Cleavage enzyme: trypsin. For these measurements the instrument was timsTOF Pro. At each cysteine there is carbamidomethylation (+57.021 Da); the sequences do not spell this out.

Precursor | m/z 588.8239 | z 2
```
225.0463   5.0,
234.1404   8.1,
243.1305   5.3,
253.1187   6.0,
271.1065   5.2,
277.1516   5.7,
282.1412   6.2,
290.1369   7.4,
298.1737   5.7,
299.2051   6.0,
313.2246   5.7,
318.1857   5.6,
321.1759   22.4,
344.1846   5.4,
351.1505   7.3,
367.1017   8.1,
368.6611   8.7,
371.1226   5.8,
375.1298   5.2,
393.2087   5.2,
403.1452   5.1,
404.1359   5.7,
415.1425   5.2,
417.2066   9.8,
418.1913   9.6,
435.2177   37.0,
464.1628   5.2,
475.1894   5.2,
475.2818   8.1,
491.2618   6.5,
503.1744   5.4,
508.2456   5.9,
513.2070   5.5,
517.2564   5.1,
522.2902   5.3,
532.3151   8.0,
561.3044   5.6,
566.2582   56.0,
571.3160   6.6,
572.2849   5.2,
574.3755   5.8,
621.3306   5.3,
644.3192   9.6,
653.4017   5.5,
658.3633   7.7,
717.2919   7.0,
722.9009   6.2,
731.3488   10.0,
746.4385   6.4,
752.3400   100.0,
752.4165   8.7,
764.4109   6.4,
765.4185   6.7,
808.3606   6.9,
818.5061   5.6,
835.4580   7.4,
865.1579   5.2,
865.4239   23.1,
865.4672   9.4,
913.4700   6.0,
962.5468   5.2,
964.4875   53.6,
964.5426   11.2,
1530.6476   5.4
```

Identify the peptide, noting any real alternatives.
{"VLVLWMNSSK": 0.99}

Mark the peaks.
752.3400 -> y6+; 566.2582 -> y5+; 964.4875 -> y8+; 435.2177 -> y4+; 865.4239 -> y7+; 321.1759 -> y3+; 417.2066 -> y4-H2O+; 418.1913 -> y4-NH3+

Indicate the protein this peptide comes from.
Plexin-C1 (plxnc1, A0A6P6K058, Carassius auratus), residues 212 to 221; it is shared, with other genes numbering 5.

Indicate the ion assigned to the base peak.
At m/z 752.3400 the ion is y6+, which denotes the last 6 residues (WMNSSK), charge 1+.

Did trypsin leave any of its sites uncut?
Missed cleavages: none.

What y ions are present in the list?
y3, y4, y5, y6, y7 and y8.